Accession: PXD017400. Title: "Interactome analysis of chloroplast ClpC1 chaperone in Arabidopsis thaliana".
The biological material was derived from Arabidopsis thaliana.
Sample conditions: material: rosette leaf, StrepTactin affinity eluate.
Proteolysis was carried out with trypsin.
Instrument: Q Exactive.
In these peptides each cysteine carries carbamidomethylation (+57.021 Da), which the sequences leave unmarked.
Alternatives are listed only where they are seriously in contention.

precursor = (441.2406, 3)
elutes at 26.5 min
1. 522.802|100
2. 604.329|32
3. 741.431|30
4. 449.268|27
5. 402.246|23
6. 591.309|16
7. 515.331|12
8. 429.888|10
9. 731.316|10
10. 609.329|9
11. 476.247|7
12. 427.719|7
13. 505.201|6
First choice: NYFRPELLNR - 0.99
Modifications: none; Formula: C60H92N18O16; Precursor error: +4.6 ppm; Intensity explained: 78%; Backbone bonds with an ion: 6 of 9
Ions assigned: {"y8²⁺": 522.80, "y9²⁺": 604.33, "y6": 741.43, "y7²⁺": 449.27, "y3": 402.25, "y4": 515.33}